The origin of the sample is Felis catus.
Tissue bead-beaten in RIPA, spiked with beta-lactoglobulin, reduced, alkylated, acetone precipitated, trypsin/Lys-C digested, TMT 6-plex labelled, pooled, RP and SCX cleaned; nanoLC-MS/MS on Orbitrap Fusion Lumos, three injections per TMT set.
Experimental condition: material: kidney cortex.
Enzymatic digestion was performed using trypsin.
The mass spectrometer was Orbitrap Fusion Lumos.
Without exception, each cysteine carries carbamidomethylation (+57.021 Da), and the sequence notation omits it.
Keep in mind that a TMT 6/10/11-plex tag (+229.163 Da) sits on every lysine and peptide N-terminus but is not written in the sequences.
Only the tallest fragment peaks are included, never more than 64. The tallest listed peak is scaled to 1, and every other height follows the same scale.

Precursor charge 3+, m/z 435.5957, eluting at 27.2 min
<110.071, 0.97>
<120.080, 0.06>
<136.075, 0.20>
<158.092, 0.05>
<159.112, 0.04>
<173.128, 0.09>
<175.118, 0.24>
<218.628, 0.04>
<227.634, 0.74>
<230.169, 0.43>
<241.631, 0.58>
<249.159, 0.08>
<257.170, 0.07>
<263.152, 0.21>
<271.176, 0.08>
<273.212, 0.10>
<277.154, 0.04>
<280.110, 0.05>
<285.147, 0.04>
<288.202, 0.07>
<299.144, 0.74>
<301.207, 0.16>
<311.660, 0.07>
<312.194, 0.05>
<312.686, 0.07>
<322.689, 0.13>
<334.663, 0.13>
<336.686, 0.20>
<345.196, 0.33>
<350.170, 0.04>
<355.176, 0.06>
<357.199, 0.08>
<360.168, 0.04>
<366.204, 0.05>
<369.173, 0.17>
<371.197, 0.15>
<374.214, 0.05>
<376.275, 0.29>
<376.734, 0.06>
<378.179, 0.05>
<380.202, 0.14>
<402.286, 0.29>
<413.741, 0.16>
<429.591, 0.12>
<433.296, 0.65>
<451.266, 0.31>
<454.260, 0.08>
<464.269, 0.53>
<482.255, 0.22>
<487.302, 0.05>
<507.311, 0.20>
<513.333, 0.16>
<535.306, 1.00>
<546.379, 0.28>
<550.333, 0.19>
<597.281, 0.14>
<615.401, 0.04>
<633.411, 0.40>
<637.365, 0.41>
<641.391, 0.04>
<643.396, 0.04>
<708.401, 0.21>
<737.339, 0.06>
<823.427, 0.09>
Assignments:
| m/z | ion |
|---|---|
| 376.275 | y(1) +K |
| 433.296 | y(2) +G |
| 546.379 | y(3) +L |
| 633.411 | y(4) +S |
| 301.207 | b(1) +A |
| 464.269 | b(2) +Y |
| 535.306 | b(3) +A |
| 336.686 | b(4)(2+) +H |
| 380.202 | b(5)(2+) +S |
| 615.401 | y(4)-H2O |
| 376.734 | y(5)-H2O(2+) |
| 371.197 | b(5)-H2O(2+) |
| 273.212 | a(1) |
| 507.311 | a(3) |
| 429.591 | p-H2O(3+) |
| 110.071 | H immonium |
| 136.075 | Y immonium |
| 230.169 | cleaved tag |
Ranking:
  AYAHSLGK - very strong
Mods: only the fixed ones | Calculated monoisotopic mass: 1303.7654 Da | Matched intensity: 46% | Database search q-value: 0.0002 | From protein: Perilipin (PLIN3, A0ABI8AS21) | Residues: 260-267 | Stretches of unproven order: none